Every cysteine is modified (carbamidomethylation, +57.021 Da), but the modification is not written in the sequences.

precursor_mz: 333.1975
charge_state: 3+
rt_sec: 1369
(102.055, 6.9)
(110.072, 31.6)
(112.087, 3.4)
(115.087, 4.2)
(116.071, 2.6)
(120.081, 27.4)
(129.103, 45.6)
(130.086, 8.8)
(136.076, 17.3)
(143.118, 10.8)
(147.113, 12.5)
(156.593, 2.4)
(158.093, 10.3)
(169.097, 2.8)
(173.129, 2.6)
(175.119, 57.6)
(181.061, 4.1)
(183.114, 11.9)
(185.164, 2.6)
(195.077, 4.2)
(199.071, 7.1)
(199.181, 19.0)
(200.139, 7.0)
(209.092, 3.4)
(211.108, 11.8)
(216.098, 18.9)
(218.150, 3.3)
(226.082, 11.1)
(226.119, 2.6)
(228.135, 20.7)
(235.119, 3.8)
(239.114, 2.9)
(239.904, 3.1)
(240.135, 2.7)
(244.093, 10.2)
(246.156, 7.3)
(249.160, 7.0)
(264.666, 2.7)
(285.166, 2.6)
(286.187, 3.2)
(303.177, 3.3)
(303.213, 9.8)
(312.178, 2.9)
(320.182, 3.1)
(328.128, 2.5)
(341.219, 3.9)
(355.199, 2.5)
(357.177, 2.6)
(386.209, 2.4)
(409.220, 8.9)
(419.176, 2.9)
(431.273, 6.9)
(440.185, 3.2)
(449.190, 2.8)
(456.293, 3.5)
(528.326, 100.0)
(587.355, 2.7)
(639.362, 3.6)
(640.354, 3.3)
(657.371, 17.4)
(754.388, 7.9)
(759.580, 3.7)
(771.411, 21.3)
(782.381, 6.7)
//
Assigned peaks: 102.055 [imm. E], 112.087 [imm. R-NH3], 158.093 [y1-NH3], 175.119 [y1], 199.181 [a2], 200.139 [int. LN-CO], 216.098 [int. NE-CO], 226.082 [int. NE-H2O], 226.119 [int. PQ], 228.135 [int. LN], 244.093 [int. NE], 264.666 [y4^2], 286.187 [y2-NH3], 303.213 [y2], 320.182 [y5-H2O^2], 341.219 [b3], 357.177 [int. LNE], 386.209 [y6^2], 431.273 [y3], 528.326 [y4], 639.362 [y5-H2O], 657.371 [y5], 754.388 [y6-NH3], 771.411 [y6]
Shortlist:
1) LLNEPQKR (very high)
Mods: none
Mass error: -1.0 ppm
Matched intensity: 54%
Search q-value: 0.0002
Source protein: BEN domain-containing protein 3 (BEND3, Q5T5X7)
Location: 170-177
Order not fixed by the main ion series: none

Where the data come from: The sample: material: SDS-PAGE gel band of immunoprecipitate; treatment: immunoprecipitation with monoclonal antibody; extract: antibody pull-down, in-gel digest. Digestion protease: trypsin. Fragmentation technique: HCD.